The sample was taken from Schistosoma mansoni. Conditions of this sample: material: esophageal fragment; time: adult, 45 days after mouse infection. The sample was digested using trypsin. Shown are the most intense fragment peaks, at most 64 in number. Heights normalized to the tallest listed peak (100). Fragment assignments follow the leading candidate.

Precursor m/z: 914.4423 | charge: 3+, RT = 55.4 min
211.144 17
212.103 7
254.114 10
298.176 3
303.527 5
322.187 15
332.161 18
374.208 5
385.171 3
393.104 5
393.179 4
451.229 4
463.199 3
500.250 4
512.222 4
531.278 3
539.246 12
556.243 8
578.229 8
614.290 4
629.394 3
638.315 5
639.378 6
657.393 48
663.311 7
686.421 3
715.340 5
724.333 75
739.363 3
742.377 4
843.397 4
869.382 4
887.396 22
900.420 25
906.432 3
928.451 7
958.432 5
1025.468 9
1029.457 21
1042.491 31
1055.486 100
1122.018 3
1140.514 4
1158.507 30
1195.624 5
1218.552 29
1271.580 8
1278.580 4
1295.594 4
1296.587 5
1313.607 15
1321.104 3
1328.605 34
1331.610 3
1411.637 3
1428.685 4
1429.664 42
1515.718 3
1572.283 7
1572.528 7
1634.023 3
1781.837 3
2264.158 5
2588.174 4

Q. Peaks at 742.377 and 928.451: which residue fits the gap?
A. Observed 186.074, residue mass 186.079, matched to tryptophan (W).

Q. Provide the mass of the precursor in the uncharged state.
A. M = (m/z − 1.00728) × 3 = 2740.305 Da.

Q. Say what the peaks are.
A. y3 393.18 | y4 556.24 | y6 724.33 | y7 887.40 | y8 958.43 | y9 1055.49 | y10 1218.55 | y12 1428.69 | y13 1515.72 | b5 531.28 | b7 742.38 | b8 928.45 | b9 1042.49 | b12 1313.61 | y7-H2O 869.38 | y20-H2O 2+ 1140.51 | b2-NH3 211.14 | b9-NH3 1025.47 | b12-H2O 1295.59 | b12-NH3 1296.59 | int(PN) 212.10 | int(SPI) 298.18 | int(YPA) 332.16 | int(PIY) 374.21 | int(PAYM) 463.20 | int(PAYPA) 500.25 | int(PNWN) 512.22 | int(PAYMD) 578.23 | int(PAYPAY) 663.31

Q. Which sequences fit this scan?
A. KVESSPNWNPSSPIYPAYPAYMDK
Certainty: 0.90
Alternatives: none
Another precursor seems to contribute: KATGSLVPGTEATVTGIEEGQTYEFR, charge 3, m/z 914.46; its peaks: y2 322.19 | y3 451.23 | y4 614.29 | b7 657.39 | y5 715.34 | y6 843.40 | y7 900.42 | y8 1029.46 | y9 1158.51 | y11 1328.61 | y12 1429.66